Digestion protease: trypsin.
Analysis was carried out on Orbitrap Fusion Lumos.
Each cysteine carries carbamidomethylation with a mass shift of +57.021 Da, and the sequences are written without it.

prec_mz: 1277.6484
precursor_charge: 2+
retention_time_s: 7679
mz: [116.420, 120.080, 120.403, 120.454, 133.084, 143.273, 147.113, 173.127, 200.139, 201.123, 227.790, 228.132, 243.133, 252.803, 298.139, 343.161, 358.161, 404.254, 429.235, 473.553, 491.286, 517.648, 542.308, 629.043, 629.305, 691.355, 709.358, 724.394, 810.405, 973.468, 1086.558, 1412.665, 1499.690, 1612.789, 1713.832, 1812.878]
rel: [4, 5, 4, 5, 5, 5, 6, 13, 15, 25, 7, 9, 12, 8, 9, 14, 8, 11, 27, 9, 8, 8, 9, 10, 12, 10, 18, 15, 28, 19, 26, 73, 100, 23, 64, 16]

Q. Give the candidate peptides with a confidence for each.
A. SLLDIEAVTLSPNDLYTW[Dioxidation]SSGIK (0.90)

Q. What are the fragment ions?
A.
147.113 y1
404.254 y4
491.286 y5
709.358 y6
810.405 y7
973.468 y8
1086.558 y9
1412.665 y12
1499.690 y13
1612.789 y14
1713.832 y15
1812.878 y16
201.123 b2
429.235 b4
542.308 b5
724.394 b7-H2O
173.127 a2
243.133 internal IE
343.161 internal NDL
358.161 internal DIE

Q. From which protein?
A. Orotate phosphoribosyltransferase (pyrE, P65916), residues 8 to 30.

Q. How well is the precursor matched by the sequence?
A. With a calculated m/z of 1277.6498, the error comes to -1.1 ppm.

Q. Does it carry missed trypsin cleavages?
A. None.

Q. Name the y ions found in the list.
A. y1, y4, y5, y6, y7, y8, y9, y12, y13, y14, y15 and y16.